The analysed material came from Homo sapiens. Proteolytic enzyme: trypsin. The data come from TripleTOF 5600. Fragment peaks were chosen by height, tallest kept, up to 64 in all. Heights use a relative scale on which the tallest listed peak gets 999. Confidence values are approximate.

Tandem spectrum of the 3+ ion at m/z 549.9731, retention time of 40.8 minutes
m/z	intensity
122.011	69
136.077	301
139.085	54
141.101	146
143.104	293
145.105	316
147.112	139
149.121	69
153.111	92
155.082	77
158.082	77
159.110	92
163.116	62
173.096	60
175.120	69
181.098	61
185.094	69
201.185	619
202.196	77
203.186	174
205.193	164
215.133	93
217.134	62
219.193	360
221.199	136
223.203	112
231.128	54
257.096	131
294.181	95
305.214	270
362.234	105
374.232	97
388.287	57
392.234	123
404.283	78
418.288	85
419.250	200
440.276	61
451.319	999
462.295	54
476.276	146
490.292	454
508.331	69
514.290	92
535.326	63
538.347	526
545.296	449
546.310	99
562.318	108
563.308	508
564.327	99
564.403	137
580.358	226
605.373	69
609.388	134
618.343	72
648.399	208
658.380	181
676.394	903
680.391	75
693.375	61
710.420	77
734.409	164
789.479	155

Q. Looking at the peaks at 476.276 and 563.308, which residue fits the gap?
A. The spacing comes out at 87.032. That corresponds to serine (S), residue mass 87.032.

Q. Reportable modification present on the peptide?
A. Yes. Modification(s): an iTRAQ 8-plex tag on the N-terminus, methylthio (MMTS) blocking on C6 and an iTRAQ 8-plex tag on K10.

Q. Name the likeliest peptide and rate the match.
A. (itraq8)-NGSLIC(mmts)TASK(itraq8)
Posterior probability: 0.99

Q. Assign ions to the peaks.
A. {"451.319": "y1", "538.347": "y2", "609.388": "y3", "419.250": "b1", "476.276": "b2", "563.308": "b3", "676.394": "b4", "789.479": "b5", "545.296": "b3-H2O", "658.380": "b4-H2O", "648.399": "a4", "305.214": "tag ion"}

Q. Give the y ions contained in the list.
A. y1, y2 and y3.

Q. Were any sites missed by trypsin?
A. No site was missed.

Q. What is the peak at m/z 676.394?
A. m/z 676.394 is labelled b4, which refers to the first 4 residues (NGSL), charge 1+.